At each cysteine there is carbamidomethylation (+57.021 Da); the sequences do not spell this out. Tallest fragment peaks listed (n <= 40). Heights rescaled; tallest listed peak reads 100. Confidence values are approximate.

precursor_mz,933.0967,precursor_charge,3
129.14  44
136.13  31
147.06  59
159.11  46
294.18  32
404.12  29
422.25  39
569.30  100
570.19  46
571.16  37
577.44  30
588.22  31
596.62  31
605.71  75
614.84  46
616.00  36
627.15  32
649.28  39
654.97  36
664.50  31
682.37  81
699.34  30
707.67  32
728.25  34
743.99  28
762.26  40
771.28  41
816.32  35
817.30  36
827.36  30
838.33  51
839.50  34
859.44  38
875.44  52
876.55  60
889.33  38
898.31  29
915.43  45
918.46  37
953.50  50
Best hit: VSGPSSDCGSHGQASITTDDGVIFQFK, 90%
Monoisotopic mass: 2796.2661 Da
Explained intensity: 40%
Bonds covered: 10 of 26
Source protein: E3 ubiquitin-protein ligase MYCBP2 (Mycbp2, Q7TPH6)
Protein positions: 1337-1363
Species: Mus musculus
Marked peaks: 147.06 [y_1] | 159.11 [a_2] | 294.18 [y_2] | 404.12 [y_3-H2O] | 422.25 [y_3] | 569.30 [y_4] | 570.19 [y_4 13C] | 664.50 [b_14++] | 682.37 [y_5] | 707.67 [b_15++] | 771.28 [y_14++] | 838.33 [y_7] | 839.50 [y_7 13C] | 953.50 [y_8]

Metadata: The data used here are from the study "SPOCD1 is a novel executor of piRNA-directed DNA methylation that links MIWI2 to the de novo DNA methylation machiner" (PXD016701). The sample originates from Mus musculus. Experimental condition: material: foetal testis; time: embryonic day 16.5; genotype: Spocd1 HA-tagged (Spocd1HA/+); treatment: benzonase; extract: anti-HA immunoprecipitation. Protease for the digest: trypsin. Instrument: Orbitrap Fusion Lumos; fragmentation: HCD. Fragment tolerance: 0.5 m/z.